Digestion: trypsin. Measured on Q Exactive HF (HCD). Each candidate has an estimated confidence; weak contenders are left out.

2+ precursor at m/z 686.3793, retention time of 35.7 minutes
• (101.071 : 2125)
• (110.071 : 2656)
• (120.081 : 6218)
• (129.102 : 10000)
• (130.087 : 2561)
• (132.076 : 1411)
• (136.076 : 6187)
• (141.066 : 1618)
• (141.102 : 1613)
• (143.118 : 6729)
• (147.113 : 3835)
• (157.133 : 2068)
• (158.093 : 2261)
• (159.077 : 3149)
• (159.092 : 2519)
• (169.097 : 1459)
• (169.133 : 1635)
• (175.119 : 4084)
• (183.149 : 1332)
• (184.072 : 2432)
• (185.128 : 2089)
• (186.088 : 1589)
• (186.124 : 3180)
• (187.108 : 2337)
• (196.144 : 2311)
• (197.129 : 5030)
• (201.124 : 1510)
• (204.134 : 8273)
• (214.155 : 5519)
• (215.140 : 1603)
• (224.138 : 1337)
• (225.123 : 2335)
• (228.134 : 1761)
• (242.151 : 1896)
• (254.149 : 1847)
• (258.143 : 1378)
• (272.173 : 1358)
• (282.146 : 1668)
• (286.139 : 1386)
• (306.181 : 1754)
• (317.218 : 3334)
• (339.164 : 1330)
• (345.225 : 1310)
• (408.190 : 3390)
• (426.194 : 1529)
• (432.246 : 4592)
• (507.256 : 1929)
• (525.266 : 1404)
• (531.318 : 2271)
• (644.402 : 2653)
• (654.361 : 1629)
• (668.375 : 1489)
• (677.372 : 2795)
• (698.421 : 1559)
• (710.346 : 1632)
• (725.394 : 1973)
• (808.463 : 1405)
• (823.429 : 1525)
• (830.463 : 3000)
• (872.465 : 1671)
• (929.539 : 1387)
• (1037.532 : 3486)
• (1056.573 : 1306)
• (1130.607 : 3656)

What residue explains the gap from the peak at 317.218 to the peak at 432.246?
A residue mass of 115.027, that of aspartate (D), matches the observed gap of 115.028.

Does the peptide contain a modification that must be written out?
Yes, specifically carbamidomethylation on E7.

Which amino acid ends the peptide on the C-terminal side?
Lysine (K)

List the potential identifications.
QLGGSVE[+57.0215]LVDIGK
Certainty: 0.90

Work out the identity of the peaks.
  147.11 y1
  204.13 y2
  317.22 y3
  432.25 y4
  531.32 y5
  644.40 y6
  830.46 y7
  929.54 y8
  1130.61 y11
  242.15 b2
  129.10 y1-H2O
  130.09 y1-NH3
  186.12 y2-H2O
  187.11 y2-NH3
  224.14 b2-H2O
  225.12 b2-NH3
  282.15 b3-NH3
  339.16 b4-NH3
  426.19 b5-NH3
  525.27 b6-NH3
  710.35 b7-H2O
  823.43 b8-H2O
  1037.53 b10-H2O
  101.07 a1
  214.16 a2
  677.37 precursor-H2O²⁺
  228.13 internal LGG
  258.14 internal VE[+57.0215]-CO
  286.14 internal VE[+57.0215]

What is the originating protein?
Cytosolic non-specific dipeptidase (CNDP2, F7B5P1), residues 54 to 66 (other genes whose proteins hold it: 1).

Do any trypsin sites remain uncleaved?
Count: 0.

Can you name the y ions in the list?
y1, y2, y3, y4, y5, y6, y7, y8 and y11.